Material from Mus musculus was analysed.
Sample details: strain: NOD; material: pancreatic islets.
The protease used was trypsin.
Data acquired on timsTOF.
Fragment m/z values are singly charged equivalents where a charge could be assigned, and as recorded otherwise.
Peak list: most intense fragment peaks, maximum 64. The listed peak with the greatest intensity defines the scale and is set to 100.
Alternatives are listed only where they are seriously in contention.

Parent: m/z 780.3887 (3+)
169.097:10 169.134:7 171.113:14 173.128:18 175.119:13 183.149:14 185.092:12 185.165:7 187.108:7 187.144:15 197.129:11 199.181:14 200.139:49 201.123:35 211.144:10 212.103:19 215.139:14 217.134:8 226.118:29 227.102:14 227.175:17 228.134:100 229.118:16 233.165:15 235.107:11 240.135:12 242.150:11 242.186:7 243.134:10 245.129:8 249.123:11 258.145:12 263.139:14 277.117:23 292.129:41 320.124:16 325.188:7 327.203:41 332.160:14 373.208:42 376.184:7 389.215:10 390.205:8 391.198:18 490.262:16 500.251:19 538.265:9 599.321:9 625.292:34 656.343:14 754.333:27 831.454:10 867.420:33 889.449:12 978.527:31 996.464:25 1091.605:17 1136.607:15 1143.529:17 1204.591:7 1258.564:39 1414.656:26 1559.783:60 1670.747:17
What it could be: {"[Carbamidomethyl]-VAVPFSPAVGVDFELESFSER": 0.75}
Observed mass: 2338.144 Da
Assigned peaks: 175.119 is y(1)+; 391.198 is y(3)+; 538.265 is y(4)+; 625.292 is y(5)+; 754.333 is y(6)+; 867.420 is y(7)+; 996.464 is y(8)+; 1143.529 is y(9)+; 1258.564 is y(10)+; 1414.656 is y(12)+; 228.134 is b(2)+; 327.203 is b(3)+; 200.139 is a(2)+; 325.188 is internal-PAVG; 332.160 is internal-PFS; 390.205 is internal-FEL; 500.251 is internal-PFSPA; 599.321 is internal-PFSPAV